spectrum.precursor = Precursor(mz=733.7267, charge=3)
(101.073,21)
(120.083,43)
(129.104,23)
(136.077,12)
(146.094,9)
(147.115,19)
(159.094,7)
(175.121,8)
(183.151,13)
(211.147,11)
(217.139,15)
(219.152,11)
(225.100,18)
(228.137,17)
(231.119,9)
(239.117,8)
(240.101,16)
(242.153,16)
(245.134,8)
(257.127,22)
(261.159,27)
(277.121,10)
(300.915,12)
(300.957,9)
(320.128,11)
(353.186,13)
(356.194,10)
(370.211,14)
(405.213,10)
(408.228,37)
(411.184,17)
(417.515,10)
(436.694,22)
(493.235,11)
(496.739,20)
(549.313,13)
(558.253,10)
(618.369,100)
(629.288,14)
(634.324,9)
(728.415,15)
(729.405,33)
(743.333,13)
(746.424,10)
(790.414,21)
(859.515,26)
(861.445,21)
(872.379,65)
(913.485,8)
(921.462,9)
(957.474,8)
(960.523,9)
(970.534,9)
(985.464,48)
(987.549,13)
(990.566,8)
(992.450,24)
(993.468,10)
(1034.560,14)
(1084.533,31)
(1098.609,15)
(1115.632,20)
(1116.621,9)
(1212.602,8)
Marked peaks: y1 +K = 147.115; y2 +N = 261.159; y3 +F = 408.228; y5 +PI = 618.369; y6 +Q = 746.424; y7 +L = 859.515; y9 +QQ = 1115.632; b2 +SH = 225.100; b3 +W = 411.184; b4 +F = 558.253; b5 +A = 629.288; b6 +N = 743.333; b7 +E = 872.379; b7++ = 436.694; b8 +L = 985.464; b8++ = 493.235; b9 +V = 1084.533; b10 +Q = 1212.602; y1-H2O = 129.104; y6-NH3 = 729.405; y9-NH3 = 1098.609; a8 = 957.474; PI-CO internal = 183.151; PI internal = 211.147; VQ internal = 228.137; QL internal = 242.153; QQ internal = 257.127; VQQ internal = 356.194; QQL internal = 370.211; Imm-Q = 101.073; Imm-F = 120.083; Imm-W = 159.094
Top candidate: SHWFANELVQQLQPIFNK
Certainty: almost certain, 99%
Not ruled out: nothing close
Theoretical neutral mass: 2198.1273 Da; Mass error: +14.1 ppm; Bond coverage: 15 of 17; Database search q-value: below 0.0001; Measured neutral mass: 2198.158 Da

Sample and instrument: Sample conditions: material: bacterial cells; medium: meat simulation medium; time: exponential growth phase. For digestion, trypsin was used. Which instrument and fragmentation? Q Exactive HF-X and HCD.